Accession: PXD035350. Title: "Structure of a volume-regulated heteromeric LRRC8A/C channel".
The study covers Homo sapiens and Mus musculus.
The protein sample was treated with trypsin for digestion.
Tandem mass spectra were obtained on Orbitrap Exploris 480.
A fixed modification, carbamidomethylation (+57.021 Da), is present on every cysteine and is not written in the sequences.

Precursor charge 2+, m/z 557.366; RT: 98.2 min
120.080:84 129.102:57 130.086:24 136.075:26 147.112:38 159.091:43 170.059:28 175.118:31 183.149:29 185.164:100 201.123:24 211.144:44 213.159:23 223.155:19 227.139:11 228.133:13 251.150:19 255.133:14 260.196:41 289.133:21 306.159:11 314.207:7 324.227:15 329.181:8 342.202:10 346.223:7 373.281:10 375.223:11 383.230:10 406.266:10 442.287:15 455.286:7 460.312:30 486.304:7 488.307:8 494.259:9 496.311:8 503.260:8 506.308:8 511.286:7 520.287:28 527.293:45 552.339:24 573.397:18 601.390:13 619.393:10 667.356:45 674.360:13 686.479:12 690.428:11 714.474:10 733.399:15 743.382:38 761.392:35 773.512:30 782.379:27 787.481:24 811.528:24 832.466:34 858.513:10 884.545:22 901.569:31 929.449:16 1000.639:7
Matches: {"IVQSLLSLLK": "99%"}
Share of listed intensity explained: 33%
Order not fixed by the main ion series: none
Assigned peaks:
129.102	y1-H2O
130.086	y1-NH3
147.112	y1
185.164	a2
213.159	b2
260.196	y2
314.207	internal SLL
329.181	internal QSL
373.281	y3
442.287	y8-H2O++
460.312	y4
573.397	y5
686.479	y6
773.512	y7
884.545	y8-NH3
901.569	y8
1000.639	y9
Further peaks fit a co-eluting peptide: WFDFPFTR/2 at m/z 558.27, with y1 175.118, y4 520.287, y5 667.356, y6 782.379, y7 929.449